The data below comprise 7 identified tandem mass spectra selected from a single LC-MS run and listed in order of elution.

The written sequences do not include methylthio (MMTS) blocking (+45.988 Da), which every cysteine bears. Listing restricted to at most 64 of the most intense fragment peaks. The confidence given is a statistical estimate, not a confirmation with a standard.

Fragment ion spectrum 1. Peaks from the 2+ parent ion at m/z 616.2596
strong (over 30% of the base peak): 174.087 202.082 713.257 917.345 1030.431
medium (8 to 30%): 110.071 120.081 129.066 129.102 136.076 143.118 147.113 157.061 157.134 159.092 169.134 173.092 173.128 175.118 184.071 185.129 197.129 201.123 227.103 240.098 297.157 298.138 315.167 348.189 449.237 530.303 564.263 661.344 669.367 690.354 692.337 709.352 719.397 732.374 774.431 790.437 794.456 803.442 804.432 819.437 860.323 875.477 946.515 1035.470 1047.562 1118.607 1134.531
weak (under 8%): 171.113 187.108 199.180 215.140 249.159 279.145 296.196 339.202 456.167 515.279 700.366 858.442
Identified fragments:
- 147.113: y1+ +K
- 348.189: y3+ +NS
- 449.237: y4+ +T
- 564.263: y5+ +D
- 713.257: y6+ +C
- 860.323: y7+ +F
- 917.345: y8+ +G
- 1030.431: y9+ +L
- 202.082: b2+ +NS
- 315.167: b3+ +L
- 129.102: y1-H2O+
- 184.071: b2-H2O+
- 297.157: b3-H2O+
- 298.138: b3-NH3+
- 174.087: a2+
- 120.081: F immonium
Rank 1: NSLGFCDTNSK
Probability correct: 99%
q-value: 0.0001
Protein: Complement C1q subcomponent subunit A (C1qa, P31720)
Likely interfering peptide: IATATLMLQNR [z=2] - y1+ 175.118, b2+ 185.129, y4+ 530.303, y5+ 661.344, y6+ 774.431, y7+ 875.477, y8+ 946.515, y9+ 1047.562

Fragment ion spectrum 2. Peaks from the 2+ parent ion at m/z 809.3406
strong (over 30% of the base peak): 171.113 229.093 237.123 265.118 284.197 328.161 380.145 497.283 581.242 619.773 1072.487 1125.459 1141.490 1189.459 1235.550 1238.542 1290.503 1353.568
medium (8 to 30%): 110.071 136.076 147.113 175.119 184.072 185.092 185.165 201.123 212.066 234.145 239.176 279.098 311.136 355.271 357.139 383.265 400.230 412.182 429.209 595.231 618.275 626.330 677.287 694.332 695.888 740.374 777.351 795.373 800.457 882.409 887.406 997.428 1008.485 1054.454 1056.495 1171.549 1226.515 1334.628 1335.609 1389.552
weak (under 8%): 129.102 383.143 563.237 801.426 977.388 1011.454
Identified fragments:
- 147.113: y1+ +K
- 234.145: y2+ +S
- 383.143: y3+ +C
- 581.242: y5+ +PT
- 694.332: y6+ +L
- 795.373: y7+ +T
- 882.409: y8+ +S
- 997.428: y9+ +D
- 1054.454: y10+ +G
- 1141.490: y11+ +S
- 1238.542: y12+ +P
- 619.773: y12++
- 1353.568: y13+ +D
- 677.287: y13++
- 265.118: b2+ +TY
- 380.145: b3+ +D
- 1235.550: b12+
- 129.102: y1-H2O+
- 563.237: y5-H2O+
- 237.123: a2+
- 185.092: int PS
- 279.098: int YD
- 357.139: int DPSG
- 136.076: Y immonium
Rank 1: TYDPSGDSTLPTCSK
Probability correct: 99%
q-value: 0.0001
Protein: Nucleolar protein 58 (Nop58, Q9QZ86)
Likely interfering peptide: VALVYGQM(+15.99)NEPPGAR [z=2] - b2+ 171.113, y1+ 175.119, b3+ 284.197, b4+ 383.265, y4+ 400.230, y5+ 497.283, y6+ 626.330, y8+ 887.406, y10+ 1072.487

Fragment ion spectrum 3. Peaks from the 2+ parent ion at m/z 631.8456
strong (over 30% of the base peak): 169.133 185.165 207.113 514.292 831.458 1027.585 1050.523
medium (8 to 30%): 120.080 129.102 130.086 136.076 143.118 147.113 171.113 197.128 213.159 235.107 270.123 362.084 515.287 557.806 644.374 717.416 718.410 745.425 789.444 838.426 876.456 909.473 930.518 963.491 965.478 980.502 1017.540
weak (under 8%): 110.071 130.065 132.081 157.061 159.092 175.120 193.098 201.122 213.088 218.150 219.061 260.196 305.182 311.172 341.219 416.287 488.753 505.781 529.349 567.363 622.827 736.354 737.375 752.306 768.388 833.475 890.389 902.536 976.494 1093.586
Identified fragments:
- 175.120: y1+ +R
- 529.349: y5+
- 644.374: y6+ +D
- 745.425: y7+ +T
- 876.456: y8+ +M
- 963.491: y9+ +S
- 1050.523: y10+ +S
- 213.159: b2+ +VL
- 1017.540: b10+
- 185.165: a2+
- 622.827: precursor-H2O++
Rank 1: VLSSMTDAVLAR
Probability correct: 99%
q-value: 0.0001
Protein: Ornithine transcarbamylase, mitochondrial (Otc, P00481)
Likely interfering peptide: SFPVNSDVGVLK [z=2] - y1+ 147.113, b2+ 235.107, y2+ 260.196, y4+ 416.287, y7+ 717.416, y8+ 831.458, y10+ 1027.585

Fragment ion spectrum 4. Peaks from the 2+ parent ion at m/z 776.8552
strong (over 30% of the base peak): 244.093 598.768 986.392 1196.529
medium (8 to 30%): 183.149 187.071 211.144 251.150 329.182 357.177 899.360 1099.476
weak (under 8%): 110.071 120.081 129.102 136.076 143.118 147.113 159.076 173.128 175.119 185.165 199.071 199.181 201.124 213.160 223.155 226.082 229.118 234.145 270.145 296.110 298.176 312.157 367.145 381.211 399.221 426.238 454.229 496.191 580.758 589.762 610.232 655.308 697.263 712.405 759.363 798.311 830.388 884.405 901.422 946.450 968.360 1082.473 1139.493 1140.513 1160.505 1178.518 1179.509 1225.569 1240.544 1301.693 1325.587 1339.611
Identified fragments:
- 147.113: y1+ +K
- 296.110: y2+ +C
- 367.145: y3+ +A
- 496.191: y4+ +E
- 610.232: y5+ +N
- 697.263: y6+ +S
- 798.311: y7+ +T
- 899.360: y8+ +T
- 986.392: y9+ +S
- 1099.476: y10+ +L
- 1196.529: y11+ +P
- 598.768: y11++
- 655.308: y12++ +L
- 187.071: b2+ +DA
- 244.093: b3+ +G
- 357.177: b4+ +L
- 454.229: b5+ +P
- 129.102: y1-H2O+
- 1178.518: y11-H2O+
- 1179.509: y11-NH3+
- 589.762: y11-H2O++
- 226.082: b3-H2O+
- 159.076: a2+
- 329.182: a4+
- 173.128: int LS-CO
- 183.149: int LP-CO
- 201.124: int LS
- 211.144: int LP
- 298.176: int PLS
- 399.221: int PLST
Rank 1: DAGLPLSTTSNEACK
Probability correct: 99%
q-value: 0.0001

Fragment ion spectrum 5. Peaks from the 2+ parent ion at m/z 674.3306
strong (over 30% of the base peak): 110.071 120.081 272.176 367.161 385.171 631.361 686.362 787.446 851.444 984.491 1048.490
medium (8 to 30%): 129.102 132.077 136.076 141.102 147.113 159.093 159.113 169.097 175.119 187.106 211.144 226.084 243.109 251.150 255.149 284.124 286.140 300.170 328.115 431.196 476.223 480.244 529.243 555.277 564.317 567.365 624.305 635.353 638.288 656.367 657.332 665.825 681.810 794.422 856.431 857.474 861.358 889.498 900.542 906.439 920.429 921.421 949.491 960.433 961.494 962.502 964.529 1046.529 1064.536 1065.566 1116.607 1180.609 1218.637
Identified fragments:
- 175.119: y1+ +R
- 476.223: y3+ +WD
- 686.362: y5+ +PI
- 920.429: y7+ +SM(+15.99)
- 1048.490: y8+ +Q
- 300.170: b2+ +WI
- 856.431: y7-CH4SO+
- 984.491: y8-CH4SO+
- 272.176: a2+
- 159.093: W immonium
Rank 1: WIQSM(+15.99)PIWDR
Probability correct: 99%
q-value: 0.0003
Protein: Sulfotransferase 2A2 (Sult2a2, P50235)

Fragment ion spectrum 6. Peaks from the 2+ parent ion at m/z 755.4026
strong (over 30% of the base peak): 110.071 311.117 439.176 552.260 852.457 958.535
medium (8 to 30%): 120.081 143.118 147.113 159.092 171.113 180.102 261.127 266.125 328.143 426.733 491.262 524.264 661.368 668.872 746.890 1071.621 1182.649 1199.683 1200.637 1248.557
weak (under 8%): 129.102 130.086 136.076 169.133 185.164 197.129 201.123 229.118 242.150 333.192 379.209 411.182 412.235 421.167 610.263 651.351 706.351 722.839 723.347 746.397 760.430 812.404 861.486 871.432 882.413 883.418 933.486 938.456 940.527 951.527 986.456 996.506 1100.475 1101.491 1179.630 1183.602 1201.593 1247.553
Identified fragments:
- 147.113: y1+ +K
- 333.192: y2+ +W
- 491.262: y4+ +GT
- 661.368: y6+ +GL
- 760.430: y7+ +V
- 861.486: y8+ +T
- 958.535: y9+ +P
- 1071.621: y10+ +I
- 1199.683: y11+ +Q
- 668.872: y12++ +H
- 311.117: b2+ +(+42.01)-MH
- 439.176: b3+ +Q
- 552.260: b4+ +I
- 129.102: y1-H2O+
- 130.086: y1-NH3+
- 940.527: y9-H2O+
- 1182.649: y11-NH3+
- 421.167: b3-H2O+
- 411.182: a3+
- 524.264: a4+
- 746.397: precursor-H2O++
- 746.890: precursor-NH3++
- 143.118: int GL-CO
- 171.113: int GL
- 201.123: int TV
- 242.150: int QI
- 266.125: int HQ
- 379.209: int HQI
- 110.071: H immonium
- 159.092: W immonium
Rank 1: (+42.01)-MHQIPTVGLGTWK
Probability correct: 99%
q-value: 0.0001
Protein: 1,5-anhydro-D-fructose reductase (Akr1e2, Q5U1Y4)

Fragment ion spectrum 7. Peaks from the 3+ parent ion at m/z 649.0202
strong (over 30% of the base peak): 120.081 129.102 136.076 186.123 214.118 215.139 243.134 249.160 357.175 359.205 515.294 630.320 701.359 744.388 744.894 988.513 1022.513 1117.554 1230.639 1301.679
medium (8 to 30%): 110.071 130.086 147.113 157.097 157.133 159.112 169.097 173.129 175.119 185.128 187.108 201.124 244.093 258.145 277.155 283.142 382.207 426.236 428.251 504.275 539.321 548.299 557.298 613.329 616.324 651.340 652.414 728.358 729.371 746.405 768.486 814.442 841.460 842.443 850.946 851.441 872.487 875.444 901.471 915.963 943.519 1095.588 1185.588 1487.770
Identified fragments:
- 175.119: y1+ +R
- 359.205: y3+ +PS
- 515.294: y5+ +GV
- 630.320: y6+ +D
- 701.359: y7+ +A
- 814.442: y8+ +L
- 901.471: y9+ +S
- 426.236: b4+
- 539.321: b5+ +L
- 652.414: b6+ +I
- 872.487: b8+ +YG
- 943.519: b9+ +A
- 1487.770: b15+
- 157.097: a2+
- 244.093: int ADG
- 357.175: int LADG
- 136.076: Y immonium
Rank 1: SPQLLIYGATSLADGVPSR
Probability correct: 99%
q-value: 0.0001
Likely interfering peptide: LYFEELSLER [z=2] - b2+ 277.155, y4+ 504.275, y6+ 746.405, y7+ 875.444, y8+ 1022.513

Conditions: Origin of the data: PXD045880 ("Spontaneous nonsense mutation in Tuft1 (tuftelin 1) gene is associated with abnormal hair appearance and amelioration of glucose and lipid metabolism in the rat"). The biological source of the sample is Rattus norvegicus. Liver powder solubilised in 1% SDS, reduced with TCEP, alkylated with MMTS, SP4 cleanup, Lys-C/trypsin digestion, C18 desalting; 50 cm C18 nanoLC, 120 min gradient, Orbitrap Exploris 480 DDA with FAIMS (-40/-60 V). The sample: strain: BXH6 recombinant inbred; material: liver; genotype: Tuft1 nonsense mutant. Proteins were proteolysed with trypsin. For these measurements the instrument was Orbitrap Exploris 480 and fragmentation was done by HCD.